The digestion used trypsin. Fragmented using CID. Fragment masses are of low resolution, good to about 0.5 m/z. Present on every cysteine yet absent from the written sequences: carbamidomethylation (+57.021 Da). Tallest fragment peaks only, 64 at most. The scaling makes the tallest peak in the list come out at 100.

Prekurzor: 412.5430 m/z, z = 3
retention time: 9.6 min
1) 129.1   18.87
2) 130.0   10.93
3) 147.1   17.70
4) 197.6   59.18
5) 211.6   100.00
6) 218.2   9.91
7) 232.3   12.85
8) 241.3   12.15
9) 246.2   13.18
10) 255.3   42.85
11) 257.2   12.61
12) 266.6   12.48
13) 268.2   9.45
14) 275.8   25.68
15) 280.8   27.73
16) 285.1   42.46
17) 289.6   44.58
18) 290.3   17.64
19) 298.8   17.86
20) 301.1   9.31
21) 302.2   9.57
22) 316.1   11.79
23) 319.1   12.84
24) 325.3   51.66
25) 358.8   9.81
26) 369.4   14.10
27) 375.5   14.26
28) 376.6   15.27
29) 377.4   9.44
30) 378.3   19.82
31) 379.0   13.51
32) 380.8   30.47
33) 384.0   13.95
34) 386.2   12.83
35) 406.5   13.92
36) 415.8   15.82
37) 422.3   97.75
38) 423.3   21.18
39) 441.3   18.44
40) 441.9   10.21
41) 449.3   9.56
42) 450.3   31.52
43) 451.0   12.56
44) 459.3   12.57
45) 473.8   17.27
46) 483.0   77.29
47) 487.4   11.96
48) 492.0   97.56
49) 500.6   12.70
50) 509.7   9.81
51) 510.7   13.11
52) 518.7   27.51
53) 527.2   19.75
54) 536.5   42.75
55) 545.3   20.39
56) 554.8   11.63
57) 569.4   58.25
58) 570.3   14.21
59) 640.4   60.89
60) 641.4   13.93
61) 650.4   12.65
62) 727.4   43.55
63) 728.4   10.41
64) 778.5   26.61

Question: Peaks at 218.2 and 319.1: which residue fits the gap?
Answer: The gap comes to 100.9. The residue that fits is threonine (T), residue mass 101.0.

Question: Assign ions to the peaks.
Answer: 147.1 [y(1) +K] | 218.2 [y(2) +A] | 319.1 [y(3) +T] | 569.4 [y(5) +YS] | 640.4 [y(6) +A] | 727.4 [y(7) +S] | 422.3 [b(4)] | 211.6 [b(4) 2+] | 255.3 [b(5) 2+ +S] | 298.8 [b(6) 2+ +S] | 415.8 [b(8) 2+ +AY] | 459.3 [b(9) 2+ +S] | 545.3 [b(11) 2+ +TA] | 302.2 [y(3)-NH3] | 268.2 [b(3)-NH3] | 325.3 [b(7)-H2O 2+] | 450.3 [b(9)-H2O 2+] | 536.5 [b(11)-H2O 2+] | 257.2 [a(3)] | 129.1 [a(1) or y(1)-H2O] | 285.1 [b(3) or y(5) 2+] | 423.3 [b(4) 13C] | 570.3 [y(5) 13C] | 641.4 [y(6) 13C] | 728.4 [y(7) 13C]

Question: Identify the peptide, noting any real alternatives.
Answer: {"RAGHSSAYSTAK": "confident"}